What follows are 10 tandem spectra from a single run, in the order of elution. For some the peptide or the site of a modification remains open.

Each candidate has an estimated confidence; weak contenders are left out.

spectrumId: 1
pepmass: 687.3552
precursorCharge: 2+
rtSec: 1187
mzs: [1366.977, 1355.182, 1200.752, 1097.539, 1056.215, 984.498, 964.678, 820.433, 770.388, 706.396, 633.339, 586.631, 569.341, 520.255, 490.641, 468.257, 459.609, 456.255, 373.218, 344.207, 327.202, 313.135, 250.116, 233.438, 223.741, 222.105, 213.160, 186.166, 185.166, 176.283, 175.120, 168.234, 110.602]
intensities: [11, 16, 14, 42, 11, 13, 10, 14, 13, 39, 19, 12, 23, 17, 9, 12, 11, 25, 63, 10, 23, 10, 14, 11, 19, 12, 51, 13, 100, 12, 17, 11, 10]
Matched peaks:
175.12  y1
373.22  y3
520.26  y4
633.34  y5
770.39  y6
213.16  b2
327.20  b3
456.26  y4-CH4SO
569.34  y5-CH4SO
706.40  y6-CH4SO
185.17  a2
Putative peptide: VINYNHLM(ox)PTR (prob. 99%)
Mass error: +2.7 ppm
Protein's organism: Sordaria macrospora
Stretches of unproven order: V1-I2, Y4-N5, P9-T10

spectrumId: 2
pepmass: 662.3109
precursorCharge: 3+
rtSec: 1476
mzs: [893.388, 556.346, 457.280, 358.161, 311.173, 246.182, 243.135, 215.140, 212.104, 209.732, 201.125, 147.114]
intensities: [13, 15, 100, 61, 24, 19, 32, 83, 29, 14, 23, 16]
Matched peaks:
147.11  y1
246.18  y2
457.28  y4
556.35  y5
243.14  b2
358.16  b3
215.14  a2
212.10  int PN
311.17  int VPN
Putative peptide: LEDLC(cam)PSTHNM(ox)DVPNVK (prob. 90%)
Mass error: +4.0 ppm
Protein's organism: Sordaria macrospora
Stretches of unproven order: L1-E2, L4-D12, P14-N15

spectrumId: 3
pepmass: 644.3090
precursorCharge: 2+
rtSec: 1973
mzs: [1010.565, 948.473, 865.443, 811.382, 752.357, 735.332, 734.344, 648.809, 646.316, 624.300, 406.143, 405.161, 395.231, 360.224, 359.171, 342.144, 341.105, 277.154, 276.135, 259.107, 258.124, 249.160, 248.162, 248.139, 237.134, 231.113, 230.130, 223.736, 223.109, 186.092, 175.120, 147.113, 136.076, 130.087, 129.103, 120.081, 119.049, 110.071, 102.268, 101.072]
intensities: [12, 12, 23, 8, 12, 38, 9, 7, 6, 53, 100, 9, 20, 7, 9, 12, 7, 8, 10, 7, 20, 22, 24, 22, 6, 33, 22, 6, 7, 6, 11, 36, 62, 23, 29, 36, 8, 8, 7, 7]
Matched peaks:
147.11  y1
248.16  y2
395.23  y3
624.30  y6
752.36  y7
865.44  y8
276.14  b2
129.10  y1-H2O
130.09  y1-NH3
734.34  y7-H2O
735.33  y7-NH3
258.12  b2-H2O
259.11  b2-NH3
359.17  b3-CH4SO
405.16  b3-H2O
406.14  b3-NH3
101.07  a1
248.14  a2
120.08  imm F
Putative peptide: QFM(ox)IQGGDFTK (prob. 99%)
Mass error: +5.4 ppm
Protein's organism: Sordaria macrospora
Stretches of unproven order: Q1-F2, G6-D8

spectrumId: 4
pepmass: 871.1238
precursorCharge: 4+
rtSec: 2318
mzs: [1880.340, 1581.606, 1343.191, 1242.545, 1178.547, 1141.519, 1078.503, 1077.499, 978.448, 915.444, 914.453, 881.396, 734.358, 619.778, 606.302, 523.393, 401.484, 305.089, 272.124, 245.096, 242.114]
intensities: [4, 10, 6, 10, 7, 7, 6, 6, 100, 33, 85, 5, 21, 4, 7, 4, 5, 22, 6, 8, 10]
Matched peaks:
606.30  y5
734.36  y6
881.40  y7
978.45  y8
1141.52  y9
272.12  b3
1581.61  b14
914.45  y8-CH4SO
245.10  int PM(ox)
Putative peptide: (ac)-SAANDDAQHEHTFDSVDAGASATYPM(ox)QC(cam)SALR (prob. 90%)
Mass error: +2.2 ppm
Protein's organism: Sordaria macrospora
Stretches of unproven order: S1-A3, N4-D14, S15-T23, C28-R32

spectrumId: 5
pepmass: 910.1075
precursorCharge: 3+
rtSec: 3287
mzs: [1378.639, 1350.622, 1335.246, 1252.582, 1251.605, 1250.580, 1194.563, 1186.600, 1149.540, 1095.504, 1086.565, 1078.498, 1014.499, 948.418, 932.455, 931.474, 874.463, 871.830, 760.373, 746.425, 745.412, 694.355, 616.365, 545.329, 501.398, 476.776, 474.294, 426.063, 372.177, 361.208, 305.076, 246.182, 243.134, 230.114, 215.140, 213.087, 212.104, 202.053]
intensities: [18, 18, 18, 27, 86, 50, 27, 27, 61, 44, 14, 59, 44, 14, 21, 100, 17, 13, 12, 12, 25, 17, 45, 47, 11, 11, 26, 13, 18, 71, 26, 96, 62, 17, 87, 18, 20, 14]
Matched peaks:
246.18  y2
361.21  y3
474.29  y4
545.33  y5
616.37  y6
745.41  y7
874.46  y8
931.47  y9
1078.50  y10
1149.54  y11
1250.58  y12
1378.64  y13
243.13  b2
372.18  b3
948.42  b8
1095.50  b9
1194.56  b10
1251.61  b11
1186.60  y12-CH4SO
215.14  a2
212.10  int QT-H2O
230.11  int QT
Putative peptide: LEEEGKDFFVGVQTAM(ox)GEEAAIDVK (prob. 99%)
Mass error: +2.1 ppm
Protein's organism: Sordaria macrospora
Stretches of unproven order: L1-E2, E4-F8, V24-K25

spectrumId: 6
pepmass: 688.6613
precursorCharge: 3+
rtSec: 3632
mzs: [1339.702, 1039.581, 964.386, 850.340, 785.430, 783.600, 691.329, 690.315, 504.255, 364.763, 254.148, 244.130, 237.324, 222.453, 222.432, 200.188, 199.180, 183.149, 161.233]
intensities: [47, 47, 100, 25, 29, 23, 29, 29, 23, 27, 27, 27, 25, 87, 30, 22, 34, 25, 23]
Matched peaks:
504.26  y5
690.32  y7
850.34  y8
964.39  y9
785.43  b8
254.15  int PVG
Putative peptide: M(ox)TLGLPVGAIMNC(cam)ADNSGAR (prob. 55%); or MTLGLPVGAIM(ox)NC(cam)ADNSGAR (prob. 35%)
The doubt is over which residue is modified.
Protein's organism: Sordaria macrospora

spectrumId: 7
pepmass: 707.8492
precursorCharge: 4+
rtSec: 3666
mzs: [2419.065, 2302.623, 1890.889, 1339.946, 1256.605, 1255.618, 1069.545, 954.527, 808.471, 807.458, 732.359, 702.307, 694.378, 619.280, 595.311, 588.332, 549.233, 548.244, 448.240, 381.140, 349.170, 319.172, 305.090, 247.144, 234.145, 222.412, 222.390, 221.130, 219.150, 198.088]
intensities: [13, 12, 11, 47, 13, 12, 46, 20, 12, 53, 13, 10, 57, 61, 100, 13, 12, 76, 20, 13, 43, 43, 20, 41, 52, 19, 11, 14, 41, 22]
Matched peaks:
319.17  y3
548.24  y6
619.28  y7
732.36  y8
247.14  b2
1255.62  b26 2+
219.15  a2
Putative peptide: VFAELSDLSQVHGGSPWGAGTLAGGDGSR (prob. 60%)

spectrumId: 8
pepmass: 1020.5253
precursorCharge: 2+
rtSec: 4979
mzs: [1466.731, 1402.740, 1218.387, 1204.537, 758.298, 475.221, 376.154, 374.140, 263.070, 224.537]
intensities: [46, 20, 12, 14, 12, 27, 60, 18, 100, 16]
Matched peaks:
1466.73  y14
263.07  b2
376.15  b3
475.22  b4
1204.54  b11
374.14  int PEM(ox)
Putative peptide: DM(ox)IVVPEM(ox)IGSVIGIYSGK (prob. 90%)
Mass error: +2.0 ppm
Protein's organism: Sordaria macrospora
Stretches of unproven order: D1-M2, P6-S11, V12-K19

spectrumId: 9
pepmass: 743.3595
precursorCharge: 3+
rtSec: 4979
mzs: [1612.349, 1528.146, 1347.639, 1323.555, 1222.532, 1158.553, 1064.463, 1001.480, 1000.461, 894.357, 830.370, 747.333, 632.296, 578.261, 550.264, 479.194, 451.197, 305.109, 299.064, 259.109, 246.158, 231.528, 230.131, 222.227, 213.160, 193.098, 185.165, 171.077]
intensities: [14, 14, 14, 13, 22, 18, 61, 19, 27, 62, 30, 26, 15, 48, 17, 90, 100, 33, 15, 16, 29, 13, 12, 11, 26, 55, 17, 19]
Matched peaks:
246.16  y2
632.30  y5
747.33  y6
894.36  y7
1064.46  y9
1222.53  y11
259.11  b2
479.19  b4
578.26  b5
451.20  a4
550.26  a5
185.17  int VI-CO
213.16  int VI
Putative peptide: (pyro)-QFGYVILTTSAGIM(ox)DQEEAR (prob. 90%)
Mass error: +4.5 ppm
Protein's organism: Sordaria macrospora
Stretches of unproven order: Q1-F2, G3-Y4, I6-T9, S10-A11, G12-I13, Q16-E18, A19-R20

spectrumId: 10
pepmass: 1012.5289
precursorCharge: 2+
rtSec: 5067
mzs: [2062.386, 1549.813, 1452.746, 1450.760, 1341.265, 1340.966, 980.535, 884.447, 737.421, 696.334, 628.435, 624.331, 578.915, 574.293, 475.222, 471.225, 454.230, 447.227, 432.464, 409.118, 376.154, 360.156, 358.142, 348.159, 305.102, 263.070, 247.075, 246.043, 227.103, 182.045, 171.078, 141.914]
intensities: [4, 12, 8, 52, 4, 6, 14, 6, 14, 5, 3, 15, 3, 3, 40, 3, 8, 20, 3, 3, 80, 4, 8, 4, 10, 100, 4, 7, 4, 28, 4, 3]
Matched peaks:
454.23  y4
624.33  y6
737.42  y7
980.54  y10
1450.76  y14
263.07  b2
376.15  b3
475.22  b4
574.29  b5
358.14  b3-H2O
348.16  a3
447.23  a4
227.10  int PE
471.23  int PEMI
Putative peptide: DM(ox)IVVPEMIGSVIGIYSGK (prob. 90%)
Mass error: +3.1 ppm
Protein's organism: Sordaria macrospora
Stretches of unproven order: D1-M2, P6-I9, G10-V12, G14-I15, Y16-K19

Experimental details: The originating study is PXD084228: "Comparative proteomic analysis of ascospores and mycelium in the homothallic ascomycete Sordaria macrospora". Sample: Sordaria macrospora. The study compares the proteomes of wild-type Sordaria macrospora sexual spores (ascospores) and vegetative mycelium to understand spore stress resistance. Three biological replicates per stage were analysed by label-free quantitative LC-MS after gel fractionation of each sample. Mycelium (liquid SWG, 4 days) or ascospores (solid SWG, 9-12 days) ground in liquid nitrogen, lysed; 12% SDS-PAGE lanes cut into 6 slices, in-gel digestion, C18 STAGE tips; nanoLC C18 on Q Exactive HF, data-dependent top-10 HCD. The proteins underwent trypsin digestion. Spectra from Q Exactive HF, fragmentation method HCD.